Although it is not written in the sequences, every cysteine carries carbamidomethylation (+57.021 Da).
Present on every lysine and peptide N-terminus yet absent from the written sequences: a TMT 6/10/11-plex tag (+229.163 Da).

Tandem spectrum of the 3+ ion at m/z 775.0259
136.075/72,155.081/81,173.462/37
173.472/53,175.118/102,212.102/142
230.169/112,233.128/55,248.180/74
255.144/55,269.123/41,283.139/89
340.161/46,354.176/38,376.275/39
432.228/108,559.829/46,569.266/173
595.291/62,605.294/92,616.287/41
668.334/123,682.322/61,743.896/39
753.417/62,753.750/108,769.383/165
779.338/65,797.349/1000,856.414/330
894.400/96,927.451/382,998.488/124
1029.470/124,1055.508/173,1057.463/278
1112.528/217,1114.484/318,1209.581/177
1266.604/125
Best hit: SDYSDPYGPGGAASTVGSSYR
Reliability: 0.99
Modified residues: only the fixed ones; Theoretical neutral mass: 2322.0603 Da; Error: -1.9 ppm; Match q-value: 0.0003; From protein: MARVEL domain-containing protein (CTHT_0029210, G0S833); Location: 209-229
Fragment annotation:
136.075/72 <immonium Y>,155.081/81 <internal GP>,173.462/37 <none>
173.472/53 <none>,175.118/102 <y1>,212.102/142 <internal GPG>
230.169/112 <tag ion>,233.128/55 <none>,248.180/74 <none>
255.144/55 <none>,269.123/41 <internal GPGG>,283.139/89 <internal PGGA>
340.161/46 <none>,354.176/38 <internal PGGAA>,376.275/39 <none>
432.228/108 <b2>,559.829/46 <none>,569.266/173 <y5>
595.291/62 <b3>,605.294/92 <y13++>,616.287/41 <none>
668.334/123 <y6>,682.322/61 <b4>,743.896/39 <none>
753.417/62 <none>,753.750/108 <none>,769.383/165 <y7>
779.338/65 <b5-H2O>,797.349/1000 <b5>,856.414/330 <y8>
894.400/96 <b6>,927.451/382 <y9>,998.488/124 <y10>
1029.470/124 <a7>,1055.508/173 <y11>,1057.463/278 <b7>
1112.528/217 <y12>,1114.484/318 <b8>,1209.581/177 <y13>
1266.604/125 <y14>

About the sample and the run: Species: Thermochaetoides thermophila. Experimental condition: strain: CGMCC 3.17990; material: mycelium; medium: CCM medium; time: 3 days growth; temperature: 30, 50 and 55 °C mixed in one TMT set; fraction: 11. The peptides come from proteins digested with trypsin. Acquired on Q Exactive Plus with HCD.